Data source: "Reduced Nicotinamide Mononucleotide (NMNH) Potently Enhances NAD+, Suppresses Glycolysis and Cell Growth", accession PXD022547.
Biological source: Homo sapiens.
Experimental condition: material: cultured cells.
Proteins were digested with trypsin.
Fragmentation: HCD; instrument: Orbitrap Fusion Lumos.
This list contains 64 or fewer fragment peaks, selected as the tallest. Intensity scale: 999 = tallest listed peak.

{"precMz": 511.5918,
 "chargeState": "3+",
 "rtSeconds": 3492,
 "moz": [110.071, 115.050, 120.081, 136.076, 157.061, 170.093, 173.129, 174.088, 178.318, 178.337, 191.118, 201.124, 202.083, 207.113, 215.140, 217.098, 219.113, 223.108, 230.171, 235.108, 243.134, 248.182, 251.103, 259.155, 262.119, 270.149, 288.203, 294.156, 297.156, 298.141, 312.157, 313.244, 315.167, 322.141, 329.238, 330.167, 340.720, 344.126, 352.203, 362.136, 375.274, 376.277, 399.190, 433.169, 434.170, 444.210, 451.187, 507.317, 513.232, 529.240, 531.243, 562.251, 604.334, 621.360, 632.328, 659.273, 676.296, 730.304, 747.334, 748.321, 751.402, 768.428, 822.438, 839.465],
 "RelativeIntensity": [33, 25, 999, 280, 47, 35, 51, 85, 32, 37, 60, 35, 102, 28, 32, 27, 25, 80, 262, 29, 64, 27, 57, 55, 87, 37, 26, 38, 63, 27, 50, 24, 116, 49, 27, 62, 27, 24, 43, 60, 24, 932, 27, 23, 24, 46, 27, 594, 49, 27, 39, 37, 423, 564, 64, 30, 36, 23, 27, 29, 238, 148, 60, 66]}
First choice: NSLESYAFNMK[TMT6plex]
ID confidence: very high, 99%
Chemical formula: C65[13C]4H106N15[15N]O21S
Theoretical neutral mass: 1531.7544 Da
Mass error: -0.5 ppm
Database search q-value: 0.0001
From protein: Heat shock cognate 71 kDa protein (HSPA8, P11142)
Location: 540-550
Species: Homo sapiens
Assignments: y1 (376.277) | y2 (507.317) | y3 (621.360) | y4 (768.428) | y5 (839.465) | b2 (202.083) | b3 (315.167) | b4 (444.210) | b5 (531.243) | y3-NH3 (604.334) | y4-NH3 (751.402) | y5-NH3 (822.438) | b3-H2O (297.156) | b3-NH3 (298.141) | b5-H2O (513.232) | b6-H2O (676.296) | b7-H2O (747.334) | b7-NH3 (748.321) | a2 (174.088) | internal SL-CO (173.129) | internal AF-CO (191.118) | internal SL (201.124) | internal YA-CO (207.113) | internal LE-CO (215.140) | internal AF (219.113) | internal SY-CO (223.108) | internal YA (235.108) | internal LE (243.134) | internal SY (251.103) | internal FN (262.119) | internal SLE-H2O (312.157) | internal SYA (322.141) | internal SLE (330.167) | internal ESYA (451.187) | imm F (120.081) | imm Y (136.076) | whole tag (230.171)